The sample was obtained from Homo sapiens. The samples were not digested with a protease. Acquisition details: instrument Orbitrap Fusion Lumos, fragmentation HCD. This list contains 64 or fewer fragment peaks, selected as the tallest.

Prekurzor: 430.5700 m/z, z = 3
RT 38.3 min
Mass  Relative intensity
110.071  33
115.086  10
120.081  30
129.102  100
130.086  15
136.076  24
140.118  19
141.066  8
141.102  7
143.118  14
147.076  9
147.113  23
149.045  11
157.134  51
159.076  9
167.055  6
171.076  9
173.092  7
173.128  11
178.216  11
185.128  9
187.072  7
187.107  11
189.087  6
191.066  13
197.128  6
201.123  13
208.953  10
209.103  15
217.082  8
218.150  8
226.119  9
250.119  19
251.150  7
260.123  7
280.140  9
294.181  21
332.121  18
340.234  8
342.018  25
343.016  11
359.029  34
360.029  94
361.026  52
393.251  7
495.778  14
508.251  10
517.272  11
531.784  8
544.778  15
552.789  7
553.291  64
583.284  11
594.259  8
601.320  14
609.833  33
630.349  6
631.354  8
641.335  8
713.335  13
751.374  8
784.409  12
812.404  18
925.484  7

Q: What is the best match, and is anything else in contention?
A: ALDRGQQQVFK
ID confidence: almost certain

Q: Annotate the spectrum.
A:
147.113: y(1)+
294.181: y(2)+
393.251: y(3)+
197.128: y(3)++
495.778: y(8)++
553.291: y(9)++
609.833: y(10)++
185.128: b(2)+
641.335: b(6)+
129.102: y(1)-H2O+
130.086: y(1)-NH3+
544.778: y(9)-NH3++
601.320: y(10)-NH3++
157.134: a(2)+
120.081: imm. F

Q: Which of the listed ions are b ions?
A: b2 and b6.

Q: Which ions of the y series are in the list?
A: y1, y2, y3, y8, y9 and y10.

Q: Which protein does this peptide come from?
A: Trifunctional enzyme subunit alpha, mitochondrial (HADHA, P40939), residues 396 to 406.